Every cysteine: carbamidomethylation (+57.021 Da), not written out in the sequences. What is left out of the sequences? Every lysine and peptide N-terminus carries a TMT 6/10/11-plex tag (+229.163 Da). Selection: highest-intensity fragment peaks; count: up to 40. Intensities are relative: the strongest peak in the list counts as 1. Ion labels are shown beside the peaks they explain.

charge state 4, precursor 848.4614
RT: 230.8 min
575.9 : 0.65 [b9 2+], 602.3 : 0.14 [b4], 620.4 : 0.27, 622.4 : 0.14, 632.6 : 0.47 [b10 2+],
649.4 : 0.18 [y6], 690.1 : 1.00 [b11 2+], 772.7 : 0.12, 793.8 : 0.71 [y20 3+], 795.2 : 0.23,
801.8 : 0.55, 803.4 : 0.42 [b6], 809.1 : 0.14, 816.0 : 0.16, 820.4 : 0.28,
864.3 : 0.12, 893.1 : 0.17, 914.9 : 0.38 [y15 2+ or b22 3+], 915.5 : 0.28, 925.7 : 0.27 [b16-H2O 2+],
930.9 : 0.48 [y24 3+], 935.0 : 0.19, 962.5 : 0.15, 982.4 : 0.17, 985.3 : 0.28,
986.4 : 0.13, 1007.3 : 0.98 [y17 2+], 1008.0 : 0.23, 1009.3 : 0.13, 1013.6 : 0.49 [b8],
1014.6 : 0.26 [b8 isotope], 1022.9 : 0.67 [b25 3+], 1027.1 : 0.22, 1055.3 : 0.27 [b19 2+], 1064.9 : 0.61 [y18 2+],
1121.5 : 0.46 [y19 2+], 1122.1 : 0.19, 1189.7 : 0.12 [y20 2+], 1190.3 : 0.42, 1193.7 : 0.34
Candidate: LSGDSNPLHIDPSFASIAGFEKPILHGL
Conf.: high, 90%
Modified residues: only the fixed ones | Chemical formula: C150[13C]8H246N36[15N]2O44 | Calculated mass: 3389.8389 Da | Precursor error: -6.6 ppm | Bonds covered: 9 of 27 | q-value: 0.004 | Protein match: Peroxisomal multifunctional enzyme type 2 (Hsd17b4, P97852) | Position in protein: 506-533 | Protein's organism: Rattus norvegicus | Measured neutral mass: 3389.816 Da | Stretches of unproven order: L1-D4, S5-N6, P7-L8, P12-G19, F20-K22, P23-L25, H26-L28

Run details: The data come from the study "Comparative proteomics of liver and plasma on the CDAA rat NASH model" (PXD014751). The sample analysed here came from Rattus norvegicus. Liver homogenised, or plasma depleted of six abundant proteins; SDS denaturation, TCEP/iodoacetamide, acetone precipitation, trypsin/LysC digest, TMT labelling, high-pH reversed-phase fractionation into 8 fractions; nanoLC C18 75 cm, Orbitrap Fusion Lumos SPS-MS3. Conditions of this sample: strain: Han Wistar (RjHan:WI); time: 12 weeks on diet; diet: CDAA and CSAA animals mixed in one TMT plex. The sample was digested using trypsin. Instrument: Orbitrap Fusion Lumos (fragmentation by CID). Fragment m/z values are accurate only to about 0.5.